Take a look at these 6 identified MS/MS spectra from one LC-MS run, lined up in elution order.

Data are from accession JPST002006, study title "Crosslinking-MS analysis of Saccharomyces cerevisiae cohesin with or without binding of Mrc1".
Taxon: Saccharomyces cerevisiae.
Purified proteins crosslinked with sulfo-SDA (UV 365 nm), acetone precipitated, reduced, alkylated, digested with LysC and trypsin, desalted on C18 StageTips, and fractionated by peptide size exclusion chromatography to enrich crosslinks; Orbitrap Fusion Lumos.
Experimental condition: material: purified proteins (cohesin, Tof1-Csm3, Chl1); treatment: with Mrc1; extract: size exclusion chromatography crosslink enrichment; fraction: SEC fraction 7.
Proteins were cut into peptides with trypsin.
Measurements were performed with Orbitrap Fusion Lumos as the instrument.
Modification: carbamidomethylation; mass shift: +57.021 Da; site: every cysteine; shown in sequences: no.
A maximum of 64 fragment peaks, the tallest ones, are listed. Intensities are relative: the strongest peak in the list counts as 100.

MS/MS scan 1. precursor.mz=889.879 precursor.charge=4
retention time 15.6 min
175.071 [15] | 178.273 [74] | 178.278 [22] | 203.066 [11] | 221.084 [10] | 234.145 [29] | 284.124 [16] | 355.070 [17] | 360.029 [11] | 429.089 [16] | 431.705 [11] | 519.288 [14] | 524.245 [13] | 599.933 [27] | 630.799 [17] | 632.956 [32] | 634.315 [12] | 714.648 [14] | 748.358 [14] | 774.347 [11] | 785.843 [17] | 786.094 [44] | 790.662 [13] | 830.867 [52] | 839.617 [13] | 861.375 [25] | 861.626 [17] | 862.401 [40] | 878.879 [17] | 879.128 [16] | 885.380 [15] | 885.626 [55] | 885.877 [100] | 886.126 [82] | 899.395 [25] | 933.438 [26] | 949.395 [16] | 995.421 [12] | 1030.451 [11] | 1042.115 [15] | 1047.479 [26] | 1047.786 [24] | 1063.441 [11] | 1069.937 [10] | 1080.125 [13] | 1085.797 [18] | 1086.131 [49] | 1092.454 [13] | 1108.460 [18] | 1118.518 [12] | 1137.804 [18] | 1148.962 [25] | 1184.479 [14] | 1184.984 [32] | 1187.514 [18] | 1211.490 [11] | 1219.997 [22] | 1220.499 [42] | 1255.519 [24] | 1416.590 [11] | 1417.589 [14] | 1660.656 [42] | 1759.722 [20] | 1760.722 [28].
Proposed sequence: DSVDGVVRDEDNDEDVHNNGDAAANANNDRESK, probability 99%
Elemental formula: C137H214N48O64
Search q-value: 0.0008
Measured neutral mass: 3555.487 Da
Peaks accounted for: a2 175.071, b2 203.066, y2 234.145, b3-H2O 284.124, y7 2+ 431.705, y4 519.288, y9 2+ 524.245, y17 3+ 599.933, y12 2+ 630.799, y18 3+ 632.956, y5 634.315, y6 748.358, y22 3+ 790.662, y16 2+ 830.867, y7 862.401, prec-H2O 4+ 885.380, prec-NH3 4+ 885.626, prec-NH3 4+ M+1 885.877, prec-NH3 4+ M+2 886.126, y17 2+ 899.395, y8 933.438, y27 3+ 995.421, y9-NH3 1030.451, y9 1047.479, y30 3+ 1085.797, y30 3+ M+1 1086.131, b31 3+ 1108.460, y10 1118.518, b21 2+ 1148.962, b22 2+ 1184.479, b22 2+ M+1 1184.984, b11 1187.514, b23-NH3 2+ 1211.490, b23 2+ 1219.997, b23 2+ M+1 1220.499, b24 2+ 1255.519, b13 1416.590, b13 M+1 1417.589, b15 1660.656, b16 1759.722, b16 M+1 1760.722

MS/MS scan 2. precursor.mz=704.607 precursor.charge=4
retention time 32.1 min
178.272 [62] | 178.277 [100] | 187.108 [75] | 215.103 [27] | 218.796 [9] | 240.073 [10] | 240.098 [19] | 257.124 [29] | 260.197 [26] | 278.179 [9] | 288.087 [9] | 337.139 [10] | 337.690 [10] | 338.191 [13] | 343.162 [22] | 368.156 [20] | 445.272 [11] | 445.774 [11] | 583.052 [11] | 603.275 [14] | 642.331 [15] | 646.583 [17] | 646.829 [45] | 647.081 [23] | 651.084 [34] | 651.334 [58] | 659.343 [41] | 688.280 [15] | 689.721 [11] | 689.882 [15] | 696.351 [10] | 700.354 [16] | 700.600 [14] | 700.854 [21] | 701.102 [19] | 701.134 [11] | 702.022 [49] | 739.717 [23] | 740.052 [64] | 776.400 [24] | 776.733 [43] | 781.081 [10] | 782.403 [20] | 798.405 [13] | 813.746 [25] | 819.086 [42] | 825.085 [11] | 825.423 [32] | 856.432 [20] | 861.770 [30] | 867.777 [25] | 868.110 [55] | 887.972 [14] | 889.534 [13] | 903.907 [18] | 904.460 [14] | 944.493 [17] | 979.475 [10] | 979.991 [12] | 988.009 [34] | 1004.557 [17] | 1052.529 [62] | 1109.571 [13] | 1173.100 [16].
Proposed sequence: DVQQQIESNEEQRNLDSATLKEIK, probability 90%
Elemental formula: C116H195N35O46
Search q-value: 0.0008
Measured neutral mass: 2814.399 Da
Peaks accounted for: a2 187.108, b2 215.103, y2 260.197, b3 343.162, y8 2+ 445.272, y8 2+ M+1 445.774, y22 4+ 651.084, y22 4+ M+1 651.334, prec-NH3 4+ 700.354, prec-NH3 4+ M+1 700.600, prec-NH3 4+ M+2 700.854, prec-NH3 4+ M+3 701.102, y18 3+ 702.022, y19 3+ 739.717, y20 3+ 782.403, y21 3+ 825.085, y22 3+ 867.777, y22 3+ M+1 868.110, y8 889.534, y16 2+ 944.493, y17 2+ 988.009, y9 1004.557, y18 2+ 1052.529, y20 2+ 1173.100

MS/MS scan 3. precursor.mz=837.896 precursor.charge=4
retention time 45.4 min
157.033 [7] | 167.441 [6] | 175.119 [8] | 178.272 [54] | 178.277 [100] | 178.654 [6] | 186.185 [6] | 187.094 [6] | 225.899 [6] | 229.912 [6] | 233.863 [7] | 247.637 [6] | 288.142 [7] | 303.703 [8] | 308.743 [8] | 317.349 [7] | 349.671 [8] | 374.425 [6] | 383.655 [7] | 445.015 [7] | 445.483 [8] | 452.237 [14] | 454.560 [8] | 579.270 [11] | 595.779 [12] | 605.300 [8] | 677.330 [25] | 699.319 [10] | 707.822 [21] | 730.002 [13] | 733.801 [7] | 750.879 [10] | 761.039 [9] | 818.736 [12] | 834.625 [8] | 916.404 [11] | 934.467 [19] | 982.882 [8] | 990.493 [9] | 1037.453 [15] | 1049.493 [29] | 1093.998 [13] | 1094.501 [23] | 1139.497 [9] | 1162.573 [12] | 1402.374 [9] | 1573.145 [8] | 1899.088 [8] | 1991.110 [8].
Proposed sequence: RHSAPGTSSFEEQMSAQQNLLDGSLGDCVVK, probability 90%
Elemental formula: C138H222N42O51S2
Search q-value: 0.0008
Measured neutral mass: 3347.555 Da
Peaks accounted for: b4 452.237, b11 2+ 579.270, y6 677.330, b13 2+ 707.822, y14-NH3 2+ 750.879, b17 2+ 916.404, y9 934.467, b19 2+ 1037.453, y10 1049.493, b20 2+ 1093.998, b20 2+ M+1 1094.501, y11 1162.573

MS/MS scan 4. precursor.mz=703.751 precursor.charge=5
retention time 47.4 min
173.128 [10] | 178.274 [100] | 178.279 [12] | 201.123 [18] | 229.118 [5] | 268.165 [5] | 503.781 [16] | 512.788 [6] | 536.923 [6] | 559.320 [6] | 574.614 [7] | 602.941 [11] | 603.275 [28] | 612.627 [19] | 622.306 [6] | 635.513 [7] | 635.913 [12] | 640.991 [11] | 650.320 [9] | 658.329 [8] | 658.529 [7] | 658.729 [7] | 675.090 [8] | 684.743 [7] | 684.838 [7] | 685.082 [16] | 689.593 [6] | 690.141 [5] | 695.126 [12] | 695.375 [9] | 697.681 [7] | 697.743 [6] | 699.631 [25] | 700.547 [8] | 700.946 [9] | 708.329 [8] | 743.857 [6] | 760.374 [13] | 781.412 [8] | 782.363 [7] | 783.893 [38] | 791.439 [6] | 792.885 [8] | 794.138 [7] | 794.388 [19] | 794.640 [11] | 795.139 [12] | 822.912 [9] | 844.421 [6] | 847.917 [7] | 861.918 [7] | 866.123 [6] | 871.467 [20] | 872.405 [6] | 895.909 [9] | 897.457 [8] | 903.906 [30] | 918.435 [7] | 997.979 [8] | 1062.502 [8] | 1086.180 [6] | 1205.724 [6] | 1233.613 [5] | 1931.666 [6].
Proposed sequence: DLIHDNYIEERSVHNIYGLSVHEATYDAIK, probability 90%
Elemental formula: C156H236N42O51
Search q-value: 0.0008
Measured neutral mass: 3513.719 Da
Peaks accounted for: a2 201.123, b2 229.118, b14 3+ 574.614, b15 3+ 612.627, y27 5+ 635.513, b16 3+ 650.320, b6 708.329, y7 781.412, y14 2+ 783.893, b13 2+ 792.885, y22 3+ 844.421, y16 2+ 897.457, b15 2+ 918.435, y11 1233.613

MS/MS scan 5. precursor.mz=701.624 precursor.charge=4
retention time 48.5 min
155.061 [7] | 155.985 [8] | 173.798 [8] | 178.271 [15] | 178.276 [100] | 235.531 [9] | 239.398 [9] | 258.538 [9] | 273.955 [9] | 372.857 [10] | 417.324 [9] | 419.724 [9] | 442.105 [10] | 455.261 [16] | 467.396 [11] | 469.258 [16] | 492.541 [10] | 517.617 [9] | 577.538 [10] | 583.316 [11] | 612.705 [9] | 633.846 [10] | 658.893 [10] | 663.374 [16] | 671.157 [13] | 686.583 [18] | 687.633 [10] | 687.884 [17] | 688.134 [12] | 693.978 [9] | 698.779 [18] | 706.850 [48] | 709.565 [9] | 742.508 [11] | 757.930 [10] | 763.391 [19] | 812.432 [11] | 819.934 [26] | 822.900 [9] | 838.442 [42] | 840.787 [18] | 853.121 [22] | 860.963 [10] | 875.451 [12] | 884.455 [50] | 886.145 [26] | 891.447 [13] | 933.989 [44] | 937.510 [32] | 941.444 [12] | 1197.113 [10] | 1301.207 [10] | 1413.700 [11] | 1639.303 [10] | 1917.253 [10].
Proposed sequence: VDGRLPAEVVELLPHYKPRDGSQVE, probability 90%
Elemental formula: C124H199N35O39
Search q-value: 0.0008
Measured neutral mass: 2802.467 Da
Peaks accounted for: b8 2+ 419.724, b9 2+ 469.258, b11 2+ 583.316, y22 4+ 633.846, b13-NH3 2+ 687.884, y12 2+ 706.850, y13 2+ 763.391, y14 2+ 819.934, b8 838.442, b23 3+ 853.121, y15-H2O 2+ 875.451, y15 2+ 884.455, b24 3+ 886.145, y16 2+ 933.989, b9 937.510

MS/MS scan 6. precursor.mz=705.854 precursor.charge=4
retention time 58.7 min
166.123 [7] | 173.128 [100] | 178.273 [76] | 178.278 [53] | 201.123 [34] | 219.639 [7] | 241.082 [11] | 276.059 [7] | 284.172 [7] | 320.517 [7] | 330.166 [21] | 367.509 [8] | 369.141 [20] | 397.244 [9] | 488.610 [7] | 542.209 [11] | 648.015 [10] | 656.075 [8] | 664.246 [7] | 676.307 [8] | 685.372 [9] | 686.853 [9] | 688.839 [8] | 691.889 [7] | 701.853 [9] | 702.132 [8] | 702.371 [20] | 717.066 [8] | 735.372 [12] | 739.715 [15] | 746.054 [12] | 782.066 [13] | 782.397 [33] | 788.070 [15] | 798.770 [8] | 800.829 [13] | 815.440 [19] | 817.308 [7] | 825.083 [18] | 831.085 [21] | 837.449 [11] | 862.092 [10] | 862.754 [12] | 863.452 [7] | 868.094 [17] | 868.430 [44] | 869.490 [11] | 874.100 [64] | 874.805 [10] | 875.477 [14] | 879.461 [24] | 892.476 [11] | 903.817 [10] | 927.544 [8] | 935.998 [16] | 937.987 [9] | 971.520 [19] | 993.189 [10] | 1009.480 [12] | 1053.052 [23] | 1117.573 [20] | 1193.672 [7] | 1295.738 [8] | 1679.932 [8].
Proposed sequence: SLEEQEYAIEMKIGSIESKLEEHK, probability 90%
Elemental formula: C122H198N30O44S
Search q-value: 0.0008
Measured neutral mass: 2819.387 Da
Peaks accounted for: a2 173.128, b2 201.123, y2 284.172, b3 330.166, y17 3+ 648.015, y12 2+ 685.372, y18 3+ 702.371, y20 3+ 788.070, y21 3+ 831.085, y22 3+ 874.100, y15 2+ 879.461, y16 2+ 935.998, y17 2+ 971.520, y18 2+ 1053.052, y19 2+ 1117.573